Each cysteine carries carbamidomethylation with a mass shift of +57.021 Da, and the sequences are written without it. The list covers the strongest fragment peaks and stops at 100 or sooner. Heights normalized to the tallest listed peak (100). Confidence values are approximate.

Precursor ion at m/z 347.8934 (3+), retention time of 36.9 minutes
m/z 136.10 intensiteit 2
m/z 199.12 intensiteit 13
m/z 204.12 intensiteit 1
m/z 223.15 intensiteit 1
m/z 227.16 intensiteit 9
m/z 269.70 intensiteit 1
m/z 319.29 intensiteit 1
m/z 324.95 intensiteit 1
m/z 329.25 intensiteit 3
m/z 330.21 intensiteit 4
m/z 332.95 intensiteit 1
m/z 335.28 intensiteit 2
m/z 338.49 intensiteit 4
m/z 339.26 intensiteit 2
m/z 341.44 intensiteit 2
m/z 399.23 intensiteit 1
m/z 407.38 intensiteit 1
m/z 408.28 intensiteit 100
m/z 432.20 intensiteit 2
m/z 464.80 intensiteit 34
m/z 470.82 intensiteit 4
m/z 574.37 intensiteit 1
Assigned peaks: y_7²⁺ 408.28 | y_8²⁺ +L 464.80 | b_2 +IL 227.16 | a_2 199.12
Leading candidate: ILIQEGIKK - 0.99
Modifications: none; Calculated monoisotopic mass: 1040.6594 Da; Error: -1.0 ppm; Share of listed intensity explained: 82%; Backbone bonds with an ion: 2 of 8; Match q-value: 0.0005; Residues whose order the peaks leave open: I3-K9

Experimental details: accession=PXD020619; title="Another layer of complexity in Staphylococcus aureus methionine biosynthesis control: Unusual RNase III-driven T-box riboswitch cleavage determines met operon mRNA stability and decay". Sample: Staphylococcus aureus subsp. aureus str. Newman. Proteins were proteolysed with trypsin. The data were collected using CID fragmentation. Expect fragment mass errors of up to 0.5 m/z.